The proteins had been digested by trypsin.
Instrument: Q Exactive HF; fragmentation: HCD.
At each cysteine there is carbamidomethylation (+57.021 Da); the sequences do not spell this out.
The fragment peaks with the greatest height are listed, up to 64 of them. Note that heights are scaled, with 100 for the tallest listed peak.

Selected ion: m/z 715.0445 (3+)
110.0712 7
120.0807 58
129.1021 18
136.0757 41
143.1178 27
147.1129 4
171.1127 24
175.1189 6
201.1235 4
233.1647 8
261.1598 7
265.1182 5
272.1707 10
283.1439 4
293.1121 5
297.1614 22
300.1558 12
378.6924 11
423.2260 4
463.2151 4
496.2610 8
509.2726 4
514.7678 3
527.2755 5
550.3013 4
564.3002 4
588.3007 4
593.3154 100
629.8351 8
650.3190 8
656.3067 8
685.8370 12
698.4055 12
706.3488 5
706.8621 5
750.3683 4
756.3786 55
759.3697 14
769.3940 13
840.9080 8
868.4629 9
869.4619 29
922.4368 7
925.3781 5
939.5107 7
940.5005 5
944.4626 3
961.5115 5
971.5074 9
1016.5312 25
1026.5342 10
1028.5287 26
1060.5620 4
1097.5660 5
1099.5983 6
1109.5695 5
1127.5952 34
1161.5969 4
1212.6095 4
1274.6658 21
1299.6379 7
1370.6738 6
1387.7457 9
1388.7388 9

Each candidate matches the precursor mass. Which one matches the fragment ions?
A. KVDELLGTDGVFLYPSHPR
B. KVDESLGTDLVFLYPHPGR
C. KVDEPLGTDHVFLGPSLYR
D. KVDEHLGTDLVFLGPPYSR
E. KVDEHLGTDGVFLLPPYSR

KVDELLGTDGVFLYPSHPR (A). Matched b and y fragment ions: 17 for A, 1 for B, 1 for C, 1 for D and 1 for E.

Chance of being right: 99%
Fragment assignments:
- y5+, 593.3154
- imm(F), 120.0807
- y6+, 756.3786
- imm(Y), 136.0757
- b11+, 1127.5952
- y7+, 869.4619
- b10+, 1028.5287
- y8+, 1016.5312
- y5++, 297.1614
- b12+, 1274.6658
- b6+, 698.4055
- y6++, 378.6924
- y2+, 272.1707
- b13+ M+1, 1388.7388
- b13+, 1387.7457
- b9+, 971.5074
- internal FL-CO, 233.1647
- y4+, 496.2610
- internal FL, 261.1598
- imm(H), 110.0712
- y1+, 175.1189
- y12-H2O+, 1370.6738
- a11+, 1099.5983
- b11++, 564.3002
- b10++, 514.7678
Probably mixed in: AVEYYFASDASAVIEHTNR [z=3] - b2+ 171.1127, b3+ 300.1558, b4+ 463.2151, y5+ 656.3067, y6+ 769.3940, y7+ 868.4629, y9+ 1026.5342, y10+ 1097.5660